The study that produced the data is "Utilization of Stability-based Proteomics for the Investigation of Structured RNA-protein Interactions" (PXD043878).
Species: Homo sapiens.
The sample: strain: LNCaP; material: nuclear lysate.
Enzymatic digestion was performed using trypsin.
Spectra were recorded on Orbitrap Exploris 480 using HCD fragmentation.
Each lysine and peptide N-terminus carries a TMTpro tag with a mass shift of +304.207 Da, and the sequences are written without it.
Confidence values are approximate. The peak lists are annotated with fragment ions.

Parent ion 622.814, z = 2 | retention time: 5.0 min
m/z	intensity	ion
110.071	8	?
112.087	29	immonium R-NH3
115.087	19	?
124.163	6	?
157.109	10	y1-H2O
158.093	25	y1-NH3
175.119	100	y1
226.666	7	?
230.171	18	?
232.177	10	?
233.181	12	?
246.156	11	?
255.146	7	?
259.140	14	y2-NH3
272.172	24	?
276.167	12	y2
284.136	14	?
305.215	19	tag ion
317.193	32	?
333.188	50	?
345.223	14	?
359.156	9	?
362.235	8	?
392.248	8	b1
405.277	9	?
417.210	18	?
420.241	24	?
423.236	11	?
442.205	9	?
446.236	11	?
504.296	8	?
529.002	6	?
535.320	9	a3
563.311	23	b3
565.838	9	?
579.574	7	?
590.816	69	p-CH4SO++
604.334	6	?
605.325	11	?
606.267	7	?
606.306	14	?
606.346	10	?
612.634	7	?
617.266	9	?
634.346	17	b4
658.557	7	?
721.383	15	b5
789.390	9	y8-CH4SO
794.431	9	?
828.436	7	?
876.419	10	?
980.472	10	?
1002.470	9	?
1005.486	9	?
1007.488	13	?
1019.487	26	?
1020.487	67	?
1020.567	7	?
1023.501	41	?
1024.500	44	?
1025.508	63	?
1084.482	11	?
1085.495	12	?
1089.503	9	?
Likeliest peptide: SGNASTM(ox)TR
ID confidence: very high, 99%
Other contenders: n/a
Chemical formula: C42[13C]7H86N14[15N]2O19S
Theoretical neutral mass: 1243.6151 Da
Explained intensity: 32%
Taxon: Homo sapiens